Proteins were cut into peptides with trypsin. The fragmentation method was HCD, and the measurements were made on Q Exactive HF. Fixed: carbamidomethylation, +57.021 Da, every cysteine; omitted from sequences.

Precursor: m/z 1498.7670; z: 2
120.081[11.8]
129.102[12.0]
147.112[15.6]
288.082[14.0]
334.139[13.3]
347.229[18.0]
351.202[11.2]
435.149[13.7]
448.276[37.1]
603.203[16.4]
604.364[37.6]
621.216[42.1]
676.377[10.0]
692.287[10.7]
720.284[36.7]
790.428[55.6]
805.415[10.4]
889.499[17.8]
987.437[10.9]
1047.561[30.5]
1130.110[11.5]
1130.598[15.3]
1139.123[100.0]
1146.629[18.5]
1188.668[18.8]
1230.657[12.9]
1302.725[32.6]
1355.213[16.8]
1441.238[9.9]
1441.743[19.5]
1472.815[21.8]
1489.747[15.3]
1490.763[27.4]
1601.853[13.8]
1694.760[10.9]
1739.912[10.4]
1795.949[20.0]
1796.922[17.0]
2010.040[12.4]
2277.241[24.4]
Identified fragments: y1 +K (147.112), y3 +SL (347.229), y4 +T (448.276), y6 +GV (604.364), y8 +GE (790.428), y9 +V (889.499), y11 +SA (1047.561), y12 +V (1146.629), y14 +GV (1302.725), y16 +GI (1472.815), y17 +E (1601.853), y19 +GH (1795.949), y24 (2277.241), y24^2 (1139.123), y25^2 +V (1188.668), y28^2 +FGE (1355.213), y30^2 +GD (1441.238), b3 +N(deam)GD (288.082), b4 +F (435.149), b6 +GE (621.216), b7 +V (720.284), b10 +PGI (987.437), y1-18 (129.102), y24-18^2 (1130.110), y24-17^2 (1130.598), b6-18 (603.203), a7 (692.287), precursor-18^2 (1489.747), int. FGE (334.139), imm(F) (120.081), y30^2 iso1 (1441.743)
Peptide: N(deam)GDFGEVPGITLGHEGIGVVSAVGEGVTSLK
Chance of being right: 0.98
Other candidates: none
Elemental formula: C131H210N34O46
Precursor mass error: +1.9 ppm
Cleavages seen: 18 of 30
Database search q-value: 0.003